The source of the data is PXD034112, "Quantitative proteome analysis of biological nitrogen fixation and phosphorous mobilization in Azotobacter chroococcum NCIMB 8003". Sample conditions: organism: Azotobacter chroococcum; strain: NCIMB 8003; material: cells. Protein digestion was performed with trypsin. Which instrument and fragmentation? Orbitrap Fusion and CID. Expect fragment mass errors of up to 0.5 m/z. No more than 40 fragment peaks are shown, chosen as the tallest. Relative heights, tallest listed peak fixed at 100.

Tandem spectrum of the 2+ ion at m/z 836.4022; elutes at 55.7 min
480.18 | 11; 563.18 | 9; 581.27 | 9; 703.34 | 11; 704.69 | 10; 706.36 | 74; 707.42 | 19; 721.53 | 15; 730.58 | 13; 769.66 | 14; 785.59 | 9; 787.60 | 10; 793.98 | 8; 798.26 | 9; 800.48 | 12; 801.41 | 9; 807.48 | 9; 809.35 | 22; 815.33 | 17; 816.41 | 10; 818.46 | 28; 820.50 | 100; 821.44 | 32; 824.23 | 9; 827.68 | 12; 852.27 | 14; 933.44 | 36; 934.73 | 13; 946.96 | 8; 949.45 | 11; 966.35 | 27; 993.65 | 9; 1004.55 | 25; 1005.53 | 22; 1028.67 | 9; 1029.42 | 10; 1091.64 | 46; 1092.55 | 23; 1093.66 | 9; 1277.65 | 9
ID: YGSSWSAINPEYAAR
ID confidence: 0.99
Also possible: nothing close
PTMs: none
Chemical formula: C75H106N20O24
Calculated mass: 1670.7689 Da
Explained intensity: 61%
Bond coverage: 7 of 14
Ions assigned:
- y4, 480.18
- b5-H2O, 563.18
- b5, 581.27
- y6, 706.36
- y6 isotope, 707.42
- y7, 820.50
- y7 isotope, 821.44
- precursor-H2O++, 827.68
- b8, 852.27
- y8, 933.44
- b9-NH3, 949.45
- b9, 966.35
- y9, 1004.55
- y10, 1091.64
- y10 isotope, 1092.55
- y11, 1277.65